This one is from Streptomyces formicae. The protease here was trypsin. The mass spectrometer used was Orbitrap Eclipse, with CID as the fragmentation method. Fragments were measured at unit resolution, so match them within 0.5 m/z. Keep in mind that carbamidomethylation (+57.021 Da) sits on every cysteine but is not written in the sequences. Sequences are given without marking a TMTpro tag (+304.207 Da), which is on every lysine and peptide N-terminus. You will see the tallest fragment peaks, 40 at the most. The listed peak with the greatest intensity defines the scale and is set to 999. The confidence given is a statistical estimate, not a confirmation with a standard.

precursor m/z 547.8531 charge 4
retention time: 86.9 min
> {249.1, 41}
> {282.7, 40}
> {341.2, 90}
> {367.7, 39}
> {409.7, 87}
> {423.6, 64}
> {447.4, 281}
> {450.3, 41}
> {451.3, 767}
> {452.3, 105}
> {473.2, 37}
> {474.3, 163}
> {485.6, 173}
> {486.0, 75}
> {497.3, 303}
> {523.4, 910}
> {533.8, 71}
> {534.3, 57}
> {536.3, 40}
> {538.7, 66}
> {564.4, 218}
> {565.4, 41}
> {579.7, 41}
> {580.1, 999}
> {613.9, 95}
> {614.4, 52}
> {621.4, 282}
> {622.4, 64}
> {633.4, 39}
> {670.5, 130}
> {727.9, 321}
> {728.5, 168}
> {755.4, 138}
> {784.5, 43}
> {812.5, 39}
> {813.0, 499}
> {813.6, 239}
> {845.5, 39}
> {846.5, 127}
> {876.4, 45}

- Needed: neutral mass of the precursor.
  2187.383 Da, i.e. (m/z − 1.00728) × 4.

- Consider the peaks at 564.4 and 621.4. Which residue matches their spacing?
  The gap equals 57.0 and corresponds to glycine (G), which has a residue mass of 57.0.

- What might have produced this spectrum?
  1) KFTVAAIDLGIK - almost certain

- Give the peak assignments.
  y2(2+) = 282.7; y4(2+) = 367.7; y1 = 451.3; y1 iso1 = 452.3; y2 = 564.4; y2 iso1 = 565.4; b6(2+) = 613.9; y3 = 621.4; y3 iso1 = 622.4; b7(2+) = 670.5; b8(2+) = 727.9; b9(2+) = 784.5; b10(2+) = 813.0

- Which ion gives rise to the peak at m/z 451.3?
  For m/z 451.3, the assignment is y1: the last residue (K), charge 1+.